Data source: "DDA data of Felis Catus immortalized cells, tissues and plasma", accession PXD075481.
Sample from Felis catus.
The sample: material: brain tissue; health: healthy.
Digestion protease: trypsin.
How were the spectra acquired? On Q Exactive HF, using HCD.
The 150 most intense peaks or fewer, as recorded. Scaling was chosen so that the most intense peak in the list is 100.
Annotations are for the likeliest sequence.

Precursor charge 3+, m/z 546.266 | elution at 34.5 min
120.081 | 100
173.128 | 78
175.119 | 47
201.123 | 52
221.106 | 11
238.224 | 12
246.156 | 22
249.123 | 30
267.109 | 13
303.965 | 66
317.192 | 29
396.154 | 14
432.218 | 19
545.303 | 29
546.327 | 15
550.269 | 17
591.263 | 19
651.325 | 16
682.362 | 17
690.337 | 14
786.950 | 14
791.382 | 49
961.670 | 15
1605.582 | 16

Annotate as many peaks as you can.
175.119: y1; 246.156: y2; 317.192: y3; 432.218: y4; 682.362: y6; 267.109: b2; 396.154: b3; 120.081: imm F

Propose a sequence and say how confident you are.
HEEVQFGQHLDAAR (high, 99%)

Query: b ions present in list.
b2 and b3.

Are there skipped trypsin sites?
No missed sites.

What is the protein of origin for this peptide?
Bifunctional lysine-specific demethylase and histidyl-hydroxylase (RIOX1, A0ABI8A1U0), residues 341 to 354.